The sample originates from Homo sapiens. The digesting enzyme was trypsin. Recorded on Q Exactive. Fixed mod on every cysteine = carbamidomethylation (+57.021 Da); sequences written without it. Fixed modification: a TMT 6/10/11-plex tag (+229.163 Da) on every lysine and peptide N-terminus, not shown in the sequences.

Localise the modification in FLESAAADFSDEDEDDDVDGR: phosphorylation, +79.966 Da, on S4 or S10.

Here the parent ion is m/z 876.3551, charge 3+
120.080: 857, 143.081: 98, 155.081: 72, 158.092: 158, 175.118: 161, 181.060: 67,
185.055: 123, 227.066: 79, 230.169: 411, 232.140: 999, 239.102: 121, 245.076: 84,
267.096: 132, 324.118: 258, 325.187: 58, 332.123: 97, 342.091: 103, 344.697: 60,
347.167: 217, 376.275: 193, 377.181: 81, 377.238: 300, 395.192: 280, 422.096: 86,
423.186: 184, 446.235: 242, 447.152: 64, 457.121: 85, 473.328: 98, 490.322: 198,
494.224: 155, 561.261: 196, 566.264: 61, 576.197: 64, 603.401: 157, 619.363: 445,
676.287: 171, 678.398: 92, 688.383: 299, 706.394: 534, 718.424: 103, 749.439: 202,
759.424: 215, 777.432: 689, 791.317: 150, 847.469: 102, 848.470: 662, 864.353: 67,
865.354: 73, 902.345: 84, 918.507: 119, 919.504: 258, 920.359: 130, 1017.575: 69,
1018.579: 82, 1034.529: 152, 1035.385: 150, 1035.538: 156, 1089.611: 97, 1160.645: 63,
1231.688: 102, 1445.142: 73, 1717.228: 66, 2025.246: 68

Supporting ion data: b4 at 706.394, b5 at 777.432 and b6 at 848.470. Fit: S10, not S4. Site = S10; peptide = FLESAAADFS[Phospho]DEDEDDDVDGR.

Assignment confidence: near certain
Ion assignments: y2 232.140; Imm-F 120.080; b5 777.432; b6 848.470; b4 706.394; b3 619.363; tag ion 230.169; b1 377.238; b4-H2O 688.383; b7 919.504; y4 446.235; y3 347.167; b5-H2O 759.424; a5 749.439; b2 490.322; y5 561.261; y6 676.287; y1 175.118; y1-NH3 158.092; b8 iso1 1035.538; b8 1034.529; y7 791.317; y9 1035.385; y8 920.359; AA internal 143.081; a4 678.398; DE internal 245.076; y8-H2O 902.345; DE-H2O internal 227.066